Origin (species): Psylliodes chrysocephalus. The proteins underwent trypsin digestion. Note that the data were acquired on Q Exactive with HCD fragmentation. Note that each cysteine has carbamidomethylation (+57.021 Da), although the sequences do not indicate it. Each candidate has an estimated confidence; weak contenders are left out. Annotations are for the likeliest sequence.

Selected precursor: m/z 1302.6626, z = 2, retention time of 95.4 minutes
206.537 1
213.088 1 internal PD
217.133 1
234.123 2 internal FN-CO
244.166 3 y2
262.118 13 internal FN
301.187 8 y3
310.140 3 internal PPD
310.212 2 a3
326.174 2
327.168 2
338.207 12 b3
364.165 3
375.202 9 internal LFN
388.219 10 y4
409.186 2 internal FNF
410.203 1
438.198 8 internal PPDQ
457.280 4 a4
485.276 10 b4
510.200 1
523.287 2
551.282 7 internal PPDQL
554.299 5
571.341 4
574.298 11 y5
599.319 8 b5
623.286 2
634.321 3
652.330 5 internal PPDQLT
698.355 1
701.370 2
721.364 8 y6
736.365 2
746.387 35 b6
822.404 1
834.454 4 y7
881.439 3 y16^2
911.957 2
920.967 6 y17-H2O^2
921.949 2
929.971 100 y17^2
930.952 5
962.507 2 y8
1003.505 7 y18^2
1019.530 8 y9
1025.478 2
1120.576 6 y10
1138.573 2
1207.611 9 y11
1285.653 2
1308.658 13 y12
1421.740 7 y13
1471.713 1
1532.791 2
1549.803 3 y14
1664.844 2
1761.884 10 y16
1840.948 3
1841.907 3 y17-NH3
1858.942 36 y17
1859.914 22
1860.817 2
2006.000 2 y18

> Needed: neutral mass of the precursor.
Using (m/z − 1.00728) × 2, the mass is 2603.311 Da.

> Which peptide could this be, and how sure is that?
[Gln->pyro-Glu]-QLLFNFPPDQLTSTGQLFWSGPK
Probability: 0.99

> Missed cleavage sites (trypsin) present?
There are none.

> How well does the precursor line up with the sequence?
That is an error of +1.8 ppm, since the calculated m/z is 1302.6603.

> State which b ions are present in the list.
b3, b4, b5 and b6.